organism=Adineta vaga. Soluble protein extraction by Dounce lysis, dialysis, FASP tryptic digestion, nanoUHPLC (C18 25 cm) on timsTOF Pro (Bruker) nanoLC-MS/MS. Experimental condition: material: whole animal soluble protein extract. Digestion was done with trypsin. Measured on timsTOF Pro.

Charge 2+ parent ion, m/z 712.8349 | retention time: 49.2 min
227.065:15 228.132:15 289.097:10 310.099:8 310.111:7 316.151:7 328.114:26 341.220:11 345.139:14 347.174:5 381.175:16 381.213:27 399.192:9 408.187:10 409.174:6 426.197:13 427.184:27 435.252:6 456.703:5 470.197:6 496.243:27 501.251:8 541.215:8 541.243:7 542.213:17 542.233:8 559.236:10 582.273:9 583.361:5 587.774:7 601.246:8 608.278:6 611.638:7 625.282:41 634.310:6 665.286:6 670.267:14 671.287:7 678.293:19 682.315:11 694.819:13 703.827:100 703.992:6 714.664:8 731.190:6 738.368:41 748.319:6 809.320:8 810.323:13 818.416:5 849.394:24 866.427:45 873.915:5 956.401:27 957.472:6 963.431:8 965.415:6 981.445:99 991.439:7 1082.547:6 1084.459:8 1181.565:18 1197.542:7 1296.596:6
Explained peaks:
| m/z | ion |
|---|---|
| 227.065 | b2-NH3 |
| 316.151 | internal DTV |
| 328.114 | b3-NH3 |
| 345.139 | b3 |
| 381.213 | y3 |
| 426.197 | b4-H2O |
| 427.184 | b4-NH3 |
| 496.243 | y4 |
| 542.213 | b5-NH3 |
| 559.236 | b5 |
| 582.273 | y10-H2O^2 |
| 625.282 | y5 |
| 670.267 | b6-NH3 |
| 703.827 | parent-H2O^2 |
| 738.368 | y6 |
| 849.394 | y7-NH3 |
| 866.427 | y7 |
| 963.431 | y8-H2O |
| 981.445 | y8 |
| 1181.565 | y10 |
| 1296.596 | y11 |
Interpretation: QDTVDQLEDFSK (0.99)
Modifications: none
Molecular formula: C60H93N15O25
Calculated mass: 1423.6467 Da
Mass error: +6.0 ppm
Intensity explained: 62%
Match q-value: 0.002
Neutral mass: 1423.655 Da
Order taken from the database: F10-K12